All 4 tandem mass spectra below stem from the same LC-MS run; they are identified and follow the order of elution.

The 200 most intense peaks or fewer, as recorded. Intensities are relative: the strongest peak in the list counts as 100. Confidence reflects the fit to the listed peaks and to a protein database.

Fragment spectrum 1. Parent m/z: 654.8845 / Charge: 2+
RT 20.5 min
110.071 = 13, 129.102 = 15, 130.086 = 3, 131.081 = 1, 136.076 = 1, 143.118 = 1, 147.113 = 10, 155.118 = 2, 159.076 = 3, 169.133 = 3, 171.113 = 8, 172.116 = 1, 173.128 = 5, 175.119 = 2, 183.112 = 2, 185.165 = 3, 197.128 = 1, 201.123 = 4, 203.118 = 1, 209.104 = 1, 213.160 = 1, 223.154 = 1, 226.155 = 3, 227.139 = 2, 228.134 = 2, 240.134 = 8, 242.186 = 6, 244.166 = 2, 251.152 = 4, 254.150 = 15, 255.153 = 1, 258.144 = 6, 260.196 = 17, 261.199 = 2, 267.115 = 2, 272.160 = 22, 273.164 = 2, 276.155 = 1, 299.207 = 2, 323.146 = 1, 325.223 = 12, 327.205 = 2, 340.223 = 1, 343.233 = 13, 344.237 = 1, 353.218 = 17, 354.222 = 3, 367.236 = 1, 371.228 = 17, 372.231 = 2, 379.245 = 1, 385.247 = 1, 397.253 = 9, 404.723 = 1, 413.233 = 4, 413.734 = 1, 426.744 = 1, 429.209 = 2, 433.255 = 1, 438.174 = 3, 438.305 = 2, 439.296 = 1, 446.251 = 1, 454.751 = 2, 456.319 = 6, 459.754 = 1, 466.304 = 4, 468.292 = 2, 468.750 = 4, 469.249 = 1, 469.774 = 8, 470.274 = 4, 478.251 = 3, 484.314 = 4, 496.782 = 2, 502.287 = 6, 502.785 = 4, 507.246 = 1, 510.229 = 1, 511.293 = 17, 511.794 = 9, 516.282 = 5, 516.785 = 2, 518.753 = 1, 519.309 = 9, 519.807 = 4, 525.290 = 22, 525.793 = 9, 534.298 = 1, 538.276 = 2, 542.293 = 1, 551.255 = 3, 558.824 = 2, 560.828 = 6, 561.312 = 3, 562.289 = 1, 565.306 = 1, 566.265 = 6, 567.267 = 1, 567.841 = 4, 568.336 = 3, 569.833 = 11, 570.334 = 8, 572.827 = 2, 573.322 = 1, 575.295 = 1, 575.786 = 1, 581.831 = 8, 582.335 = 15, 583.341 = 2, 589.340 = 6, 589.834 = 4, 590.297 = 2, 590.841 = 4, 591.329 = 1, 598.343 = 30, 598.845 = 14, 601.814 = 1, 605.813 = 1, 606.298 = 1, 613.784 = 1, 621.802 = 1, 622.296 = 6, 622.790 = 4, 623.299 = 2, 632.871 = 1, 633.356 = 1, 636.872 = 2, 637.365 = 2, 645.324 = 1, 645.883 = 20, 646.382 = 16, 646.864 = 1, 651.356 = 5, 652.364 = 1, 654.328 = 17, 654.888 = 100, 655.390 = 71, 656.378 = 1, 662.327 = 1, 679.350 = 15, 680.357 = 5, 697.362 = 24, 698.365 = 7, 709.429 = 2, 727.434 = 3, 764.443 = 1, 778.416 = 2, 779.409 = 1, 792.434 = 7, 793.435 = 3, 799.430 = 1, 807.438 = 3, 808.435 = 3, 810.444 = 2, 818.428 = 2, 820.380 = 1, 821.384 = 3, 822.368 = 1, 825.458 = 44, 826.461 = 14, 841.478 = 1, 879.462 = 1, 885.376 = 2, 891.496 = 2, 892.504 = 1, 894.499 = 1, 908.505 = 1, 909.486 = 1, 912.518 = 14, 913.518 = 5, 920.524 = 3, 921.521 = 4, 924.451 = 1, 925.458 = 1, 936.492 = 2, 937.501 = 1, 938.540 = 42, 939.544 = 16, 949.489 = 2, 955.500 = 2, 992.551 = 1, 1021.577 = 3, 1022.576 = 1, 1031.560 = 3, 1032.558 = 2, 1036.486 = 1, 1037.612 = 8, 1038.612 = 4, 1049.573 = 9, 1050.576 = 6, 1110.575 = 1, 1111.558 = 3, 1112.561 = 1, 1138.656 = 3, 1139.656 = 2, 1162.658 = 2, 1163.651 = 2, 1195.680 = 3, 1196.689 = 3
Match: IGTVIKDNAHLK
Estimated confidence: 99%
Elemental formula: C58H101N17O17
Mass error: -1.3 ppm
Observed mass: 1307.754 Da
Ion assignments: 147.113 y1; 260.196 y2; 397.253 y3; 468.292 y4; 582.335 y5; 697.362 y6; 825.458 y7; 413.233 y7^2; 938.540 y8; 469.774 y8^2; 1037.612 y9; 519.309 y9^2; 1138.656 y10; 569.833 y10^2; 1195.680 y11; 598.343 y11^2; 171.113 b2; 272.160 b3; 371.228 b4; 484.314 b5; 727.434 b7; 841.478 b8; 912.518 b9; 1049.573 b10; 525.290 b10^2; 1162.658 b11; 581.831 b11^2; 129.102 y1-18; 130.086 y1-17; 242.186 y2-18; 379.245 y3-18; 565.306 y5-17; 679.350 y6-18; 404.723 y7-17^2; 920.524 y8-18; 921.521 y8-17; 560.828 y10-18^2; 589.340 y11-18^2; 589.834 y11-17^2; 254.150 b3-18; 353.218 b4-18; 466.304 b5-18; 709.429 b7-18; 894.499 b9-18; 1031.560 b10-18; 516.282 b10-18^2; 572.827 b11-18^2; 143.118 a2; 244.166 a3; 343.233 a4; 456.319 a5; 1021.577 a10; 645.883 p-18^2; 654.888 p^2; 131.081 internal GT-28; 159.076 internal GT; 173.128 internal TV-28; 183.112 internal TV-18; 185.165 internal VI-28; 201.123 internal TV; 209.104 internal AH; 213.160 internal VI; 223.154 internal HL-28; 240.134 internal GTV-18; 251.152 internal HL; 258.144 internal GTV; 323.146 internal NAH; 429.209 internal KDNA; 438.174 internal DNAH; 110.071 Imm-H; 172.116 b2 M+1; 255.153 b3-18 M+1; 261.199 y2 M+1; 273.164 b3 M+1; 344.237 a4 M+1; 354.222 b4-18 M+1; 372.231 b4 M+1; 413.734 y7^2 M+1; 470.274 y8^2 M+1; 516.785 b10-18^2 M+1; 519.807 y9^2 M+1; 525.793 b10^2 M+1; 570.334 y10^2 M+1; 583.341 y5 M+1; 598.845 y11^2 M+1; 646.382 p-18^2 M+1; 655.390 p^2 M+1; 680.357 y6-18 M+1; 698.365 y6 M+1; 826.461 y7 M+1; 913.518 b9 M+1; 939.544 y8 M+1; 1022.576 a10 M+1; 1032.558 b10-18 M+1; 1038.612 y9 M+1; 1050.576 b10 M+1; 1139.656 y10 M+1; 1196.689 y11 M+1

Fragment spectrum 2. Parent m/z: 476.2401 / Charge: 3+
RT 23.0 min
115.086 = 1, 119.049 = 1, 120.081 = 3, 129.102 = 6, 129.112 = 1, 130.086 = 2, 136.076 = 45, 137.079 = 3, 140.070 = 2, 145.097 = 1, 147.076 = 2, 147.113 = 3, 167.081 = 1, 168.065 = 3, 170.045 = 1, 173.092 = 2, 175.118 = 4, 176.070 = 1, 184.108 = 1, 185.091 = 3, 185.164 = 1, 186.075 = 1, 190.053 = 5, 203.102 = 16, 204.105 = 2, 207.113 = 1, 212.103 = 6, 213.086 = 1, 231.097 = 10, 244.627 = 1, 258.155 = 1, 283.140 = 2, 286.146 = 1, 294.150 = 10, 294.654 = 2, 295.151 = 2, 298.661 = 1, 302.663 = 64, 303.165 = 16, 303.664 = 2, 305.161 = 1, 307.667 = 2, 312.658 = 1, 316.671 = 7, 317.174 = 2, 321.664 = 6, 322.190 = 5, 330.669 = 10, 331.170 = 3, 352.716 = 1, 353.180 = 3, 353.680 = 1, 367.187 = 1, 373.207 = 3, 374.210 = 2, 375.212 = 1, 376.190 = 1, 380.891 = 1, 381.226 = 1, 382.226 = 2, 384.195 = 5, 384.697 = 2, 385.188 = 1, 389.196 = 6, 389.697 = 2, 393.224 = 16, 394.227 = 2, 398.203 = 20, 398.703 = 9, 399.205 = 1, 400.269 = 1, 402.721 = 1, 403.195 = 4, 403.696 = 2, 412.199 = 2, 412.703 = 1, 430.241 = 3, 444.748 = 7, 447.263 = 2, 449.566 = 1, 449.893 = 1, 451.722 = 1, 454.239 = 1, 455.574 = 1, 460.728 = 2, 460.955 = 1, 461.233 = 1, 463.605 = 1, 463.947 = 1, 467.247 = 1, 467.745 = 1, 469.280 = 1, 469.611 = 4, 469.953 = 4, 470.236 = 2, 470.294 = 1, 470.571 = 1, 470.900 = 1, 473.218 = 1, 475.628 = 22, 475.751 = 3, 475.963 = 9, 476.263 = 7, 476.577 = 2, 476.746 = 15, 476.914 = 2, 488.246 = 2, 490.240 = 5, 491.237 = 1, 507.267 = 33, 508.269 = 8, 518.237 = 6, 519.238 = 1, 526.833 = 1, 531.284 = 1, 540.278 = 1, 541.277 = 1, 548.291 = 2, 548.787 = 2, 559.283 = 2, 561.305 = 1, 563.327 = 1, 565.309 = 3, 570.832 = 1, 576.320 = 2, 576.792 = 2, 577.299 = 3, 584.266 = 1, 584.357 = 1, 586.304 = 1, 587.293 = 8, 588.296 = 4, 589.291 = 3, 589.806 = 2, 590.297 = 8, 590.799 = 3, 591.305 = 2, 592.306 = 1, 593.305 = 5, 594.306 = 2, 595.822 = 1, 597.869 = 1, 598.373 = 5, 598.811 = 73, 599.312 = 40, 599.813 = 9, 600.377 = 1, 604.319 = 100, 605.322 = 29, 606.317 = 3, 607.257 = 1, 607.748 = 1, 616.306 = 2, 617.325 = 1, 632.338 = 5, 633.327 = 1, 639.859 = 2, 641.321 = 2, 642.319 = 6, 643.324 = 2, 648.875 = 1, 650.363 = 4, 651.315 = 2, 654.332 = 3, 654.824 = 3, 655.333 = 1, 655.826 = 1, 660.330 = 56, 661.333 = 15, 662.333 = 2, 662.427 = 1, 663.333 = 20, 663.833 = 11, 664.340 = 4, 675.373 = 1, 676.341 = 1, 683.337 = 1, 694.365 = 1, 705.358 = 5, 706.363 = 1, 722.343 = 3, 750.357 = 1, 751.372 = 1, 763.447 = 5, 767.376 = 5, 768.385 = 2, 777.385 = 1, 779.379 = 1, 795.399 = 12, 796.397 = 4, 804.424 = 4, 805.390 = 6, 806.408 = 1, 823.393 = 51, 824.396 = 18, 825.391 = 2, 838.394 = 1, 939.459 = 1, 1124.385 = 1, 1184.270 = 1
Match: TETRTAYPNAFR
Estimated confidence: 99%
Elemental formula: C62H95N19O20
Mass error: -1.1 ppm
Observed mass: 1425.698 Da
Ion assignments: 175.118 y1; 322.190 y2; 393.224 y3; 507.267 y4; 604.319 y5; 302.663 y5^2; 767.376 y6; 384.195 y6^2; 939.459 y8; 470.236 y8^2; 548.291 y9^2; 598.811 y10^2; 663.333 y11^2; 231.097 b2; 488.246 b4; 244.627 b4^2; 589.291 b5; 660.330 b6; 330.669 b6^2; 823.393 b7; 412.199 b7^2; 460.728 b8^2; 305.161 y2-17; 375.212 y3-18; 490.240 y4-17; 587.293 y5-17; 294.150 y5-17^2; 750.357 y6-17; 589.806 y10-18^2; 590.297 y10-17^2; 654.332 y11-18^2; 654.824 y11-17^2; 213.086 b2-18; 286.146 b5-18^2; 642.319 b6-18; 321.664 b6-18^2; 805.390 b7-18; 403.195 b7-18^2; 451.722 b8-18^2; 203.102 a2; 632.338 a6; 795.399 a7; 145.097 internal TA-28; 173.092 internal TA; 184.108 internal PN-28; 212.103 internal PN; 258.155 internal TR; 283.140 internal PNA; 430.241 internal TRTA; 120.081 Imm-F; 129.112 Imm-R; 136.076 Imm-Y; 137.079 Imm-Y M+1; 204.105 a2 M+1; 294.654 y5-17^2 M+1; 303.165 y5^2 M+1; 303.664 y5^2 M+2; 331.170 b6^2 M+1; 384.697 y6^2 M+1; 394.227 y3 M+1; 403.696 b7-18^2 M+1; 412.703 b7^2 M+1; 461.233 b8^2 M+1; 508.269 y4 M+1; 548.787 y9^2 M+1; 588.296 y5-17 M+1; 590.799 y10-17^2 M+1; 591.305 y10-17^2 M+2; 599.312 y10^2 M+1; 599.813 y10^2 M+2; 605.322 y5 M+1; 643.324 b6-18 M+1; 661.333 b6 M+1; 662.333 b6 M+2; 663.833 y11^2 M+1; 664.340 y11^2 M+2; 768.385 y6 M+1; 796.397 a7 M+1; 824.396 b7 M+1

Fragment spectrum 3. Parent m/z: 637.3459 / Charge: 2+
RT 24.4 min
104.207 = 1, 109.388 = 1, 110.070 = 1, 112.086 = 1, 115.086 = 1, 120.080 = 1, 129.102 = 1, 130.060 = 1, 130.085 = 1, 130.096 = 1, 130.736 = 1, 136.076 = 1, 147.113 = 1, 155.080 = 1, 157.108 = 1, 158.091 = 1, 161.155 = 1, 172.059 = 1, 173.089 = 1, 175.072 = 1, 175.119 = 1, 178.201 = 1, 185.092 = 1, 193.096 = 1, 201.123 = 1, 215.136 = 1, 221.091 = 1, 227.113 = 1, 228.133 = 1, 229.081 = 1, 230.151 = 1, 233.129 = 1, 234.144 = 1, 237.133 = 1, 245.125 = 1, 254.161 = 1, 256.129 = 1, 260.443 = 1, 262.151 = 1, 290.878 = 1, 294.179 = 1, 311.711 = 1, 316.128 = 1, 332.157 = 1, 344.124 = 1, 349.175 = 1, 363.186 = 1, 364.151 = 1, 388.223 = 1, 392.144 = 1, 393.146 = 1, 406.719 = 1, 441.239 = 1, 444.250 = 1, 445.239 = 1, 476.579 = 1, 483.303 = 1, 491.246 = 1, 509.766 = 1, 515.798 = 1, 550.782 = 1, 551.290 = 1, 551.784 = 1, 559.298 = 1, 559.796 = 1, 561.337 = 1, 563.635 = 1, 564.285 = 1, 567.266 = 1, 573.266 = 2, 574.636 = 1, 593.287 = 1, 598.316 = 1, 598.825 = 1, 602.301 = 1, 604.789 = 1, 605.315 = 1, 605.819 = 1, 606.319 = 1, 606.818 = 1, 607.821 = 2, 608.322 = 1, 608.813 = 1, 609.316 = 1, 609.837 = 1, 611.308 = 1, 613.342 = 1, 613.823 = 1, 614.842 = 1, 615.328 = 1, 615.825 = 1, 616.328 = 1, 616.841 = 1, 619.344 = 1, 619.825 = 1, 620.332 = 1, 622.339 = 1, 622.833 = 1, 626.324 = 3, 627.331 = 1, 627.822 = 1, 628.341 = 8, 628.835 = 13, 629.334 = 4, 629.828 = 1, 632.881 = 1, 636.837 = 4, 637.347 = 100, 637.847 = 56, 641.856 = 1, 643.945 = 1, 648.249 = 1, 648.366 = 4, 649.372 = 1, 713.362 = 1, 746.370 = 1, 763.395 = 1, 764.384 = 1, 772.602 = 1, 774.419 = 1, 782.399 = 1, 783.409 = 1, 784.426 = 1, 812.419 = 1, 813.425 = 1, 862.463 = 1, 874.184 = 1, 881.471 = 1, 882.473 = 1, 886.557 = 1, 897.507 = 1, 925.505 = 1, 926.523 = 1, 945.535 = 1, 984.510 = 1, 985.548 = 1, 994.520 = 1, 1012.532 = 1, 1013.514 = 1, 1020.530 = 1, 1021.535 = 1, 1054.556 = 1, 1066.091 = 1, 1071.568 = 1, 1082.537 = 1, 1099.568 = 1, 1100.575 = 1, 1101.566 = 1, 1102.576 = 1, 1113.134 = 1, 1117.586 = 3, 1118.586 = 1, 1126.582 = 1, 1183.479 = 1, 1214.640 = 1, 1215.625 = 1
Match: RPGTVDSVLSSR
Estimated confidence: 99%
Elemental formula: C52H92N18O19
Mass error: -1.1 ppm
Observed mass: 1272.677 Da
Ion assignments: 175.119 y1; 262.151 y2; 561.337 y5; 648.366 y6; 763.395 y7; 862.463 y8; 1020.530 y10; 1117.586 y11; 559.298 y11^2; 254.161 b2; 626.324 b6; 713.362 b7; 812.419 b8; 406.719 b8^2; 925.505 b9; 1012.532 b10; 1099.568 b11; 157.108 y1-18; 158.091 y1-17; 245.125 y2-17; 332.157 y3-17; 444.250 y4-18; 445.239 y4-17; 746.370 y7-17; 550.782 y11-17^2; 237.133 b2-17; 994.520 b10-18; 1082.537 b11-17; 784.426 a8; 628.341 p-18^2; 628.835 p-17^2; 637.347 p^2; 155.080 internal PG; 175.072 internal SS; 201.123 internal TV; 256.129 internal PGT; 112.086 Imm-R-17; 559.796 y11^2 M+1; 627.331 b6 M+1; 629.334 p-17^2 M+1; 637.847 p^2 M+1; 649.372 y6 M+1; 813.425 b8 M+1; 1021.535 y10 M+1; 1100.575 b11 M+1; 1118.586 y11 M+1

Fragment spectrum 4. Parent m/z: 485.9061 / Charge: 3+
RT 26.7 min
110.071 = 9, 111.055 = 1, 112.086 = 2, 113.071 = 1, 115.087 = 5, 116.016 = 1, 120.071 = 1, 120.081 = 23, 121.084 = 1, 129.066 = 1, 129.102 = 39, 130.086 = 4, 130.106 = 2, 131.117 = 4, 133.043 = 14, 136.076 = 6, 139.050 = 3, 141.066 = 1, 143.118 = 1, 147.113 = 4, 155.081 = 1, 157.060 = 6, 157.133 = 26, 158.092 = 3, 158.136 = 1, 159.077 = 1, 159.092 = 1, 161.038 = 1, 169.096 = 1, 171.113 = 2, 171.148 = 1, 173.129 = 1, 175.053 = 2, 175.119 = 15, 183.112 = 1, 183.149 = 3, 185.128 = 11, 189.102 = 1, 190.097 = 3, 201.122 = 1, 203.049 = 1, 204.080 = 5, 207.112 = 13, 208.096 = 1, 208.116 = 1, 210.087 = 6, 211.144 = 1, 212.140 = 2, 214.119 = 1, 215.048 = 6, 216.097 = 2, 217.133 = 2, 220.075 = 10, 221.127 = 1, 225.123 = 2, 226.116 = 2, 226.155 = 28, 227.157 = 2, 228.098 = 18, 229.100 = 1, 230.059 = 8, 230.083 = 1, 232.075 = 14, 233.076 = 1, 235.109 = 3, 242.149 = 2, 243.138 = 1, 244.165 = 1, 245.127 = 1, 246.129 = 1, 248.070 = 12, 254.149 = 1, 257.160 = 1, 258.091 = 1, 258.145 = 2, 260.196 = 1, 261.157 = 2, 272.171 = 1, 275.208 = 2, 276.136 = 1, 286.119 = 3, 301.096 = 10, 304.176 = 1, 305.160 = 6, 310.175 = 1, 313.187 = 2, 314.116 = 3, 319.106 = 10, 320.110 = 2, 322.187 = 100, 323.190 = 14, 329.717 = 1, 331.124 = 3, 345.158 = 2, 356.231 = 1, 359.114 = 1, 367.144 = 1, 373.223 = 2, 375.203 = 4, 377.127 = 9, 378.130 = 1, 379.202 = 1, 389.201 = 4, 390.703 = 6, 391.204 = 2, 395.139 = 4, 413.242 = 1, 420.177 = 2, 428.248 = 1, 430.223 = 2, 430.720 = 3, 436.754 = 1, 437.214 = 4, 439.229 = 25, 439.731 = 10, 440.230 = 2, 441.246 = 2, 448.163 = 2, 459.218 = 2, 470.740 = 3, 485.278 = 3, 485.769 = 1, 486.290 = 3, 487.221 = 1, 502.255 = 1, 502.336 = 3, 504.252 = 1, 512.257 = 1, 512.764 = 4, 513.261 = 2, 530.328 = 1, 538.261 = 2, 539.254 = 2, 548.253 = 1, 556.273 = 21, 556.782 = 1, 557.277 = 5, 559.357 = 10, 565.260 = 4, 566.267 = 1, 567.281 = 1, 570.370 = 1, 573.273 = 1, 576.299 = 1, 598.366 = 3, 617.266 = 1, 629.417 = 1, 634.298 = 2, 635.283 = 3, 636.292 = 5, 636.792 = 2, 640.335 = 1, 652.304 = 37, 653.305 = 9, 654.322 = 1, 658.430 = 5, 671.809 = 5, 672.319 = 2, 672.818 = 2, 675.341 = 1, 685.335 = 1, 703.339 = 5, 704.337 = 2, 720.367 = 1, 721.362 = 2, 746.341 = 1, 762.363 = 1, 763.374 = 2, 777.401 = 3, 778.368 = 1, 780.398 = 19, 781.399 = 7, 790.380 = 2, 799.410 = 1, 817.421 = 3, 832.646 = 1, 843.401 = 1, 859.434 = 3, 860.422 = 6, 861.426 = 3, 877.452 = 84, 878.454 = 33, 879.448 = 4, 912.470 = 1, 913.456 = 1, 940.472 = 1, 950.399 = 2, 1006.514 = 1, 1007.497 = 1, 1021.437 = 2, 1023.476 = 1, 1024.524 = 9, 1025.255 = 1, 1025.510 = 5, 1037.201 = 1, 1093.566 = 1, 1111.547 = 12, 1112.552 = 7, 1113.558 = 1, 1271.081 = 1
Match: IAC(cam)SFPKSQDFR
Estimated confidence: 99%
Elemental formula: C64H98N18O19S
Mass error: -0.8 ppm
Observed mass: 1454.696 Da
Ion assignments: 175.119 y1; 322.187 y2; 437.214 y3; 652.304 y5; 780.398 y6; 390.703 y6^2; 877.452 y7; 439.229 y7^2; 1024.524 y8; 512.764 y8^2; 1111.547 y9; 636.292 y10^2; 671.809 y11^2; 185.128 b2; 345.158 b3; 158.092 y1-17; 304.176 y2-18; 305.160 y2-17; 634.298 y5-18; 635.283 y5-17; 763.374 y6-17; 859.434 y7-18; 860.422 y7-17; 430.223 y7-18^2; 430.720 y7-17^2; 1006.514 y8-18; 1007.497 y8-17; 504.252 y8-17^2; 157.133 a2; 204.080 internal AC(cam)-28; 207.112 internal SF-28; 216.097 internal SQ; 217.133 internal FP-28; 220.075 internal C(cam)S-28; 226.155 internal PK; 230.059 internal C(cam)S-18; 232.075 internal AC(cam); 235.109 internal SF; 245.127 internal FP; 248.070 internal C(cam)S; 301.096 internal AC(cam)S-18; 313.187 internal PKS; 319.106 internal AC(cam)S; 331.124 internal SQD; 373.223 internal FPK; 377.127 internal C(cam)SF-18; 395.139 internal C(cam)SF; 441.246 internal PKSQ; 459.218 internal KSQD; 556.273 internal PKSQD; 703.339 internal PKSQDF; 112.086 Imm-R-17; 120.081 Imm-F; 133.043 Imm-C(cam); 121.084 Imm-F M+1; 158.136 a2 M+1; 208.116 internal SF-28 M+1; 227.157 internal PK M+1; 233.076 internal AC(cam) M+1; 320.110 internal AC(cam)S M+1; 323.190 y2 M+1; 378.130 internal C(cam)SF-18 M+1; 391.204 y6^2 M+1; 439.731 y7^2 M+1; 440.230 y7^2 M+2; 513.261 y8^2 M+1; 557.277 internal PKSQD M+1; 636.792 y10^2 M+1; 653.305 y5 M+1; 704.337 internal PKSQDF M+1; 781.399 y6 M+1; 861.426 y7-17 M+1; 878.454 y7 M+1; 1112.552 y9 M+1; 1113.558 y9 M+2

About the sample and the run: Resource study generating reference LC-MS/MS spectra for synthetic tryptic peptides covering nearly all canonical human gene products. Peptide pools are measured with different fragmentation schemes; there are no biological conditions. MS2 fragmentation method: HCD. The peptides are synthetic standards.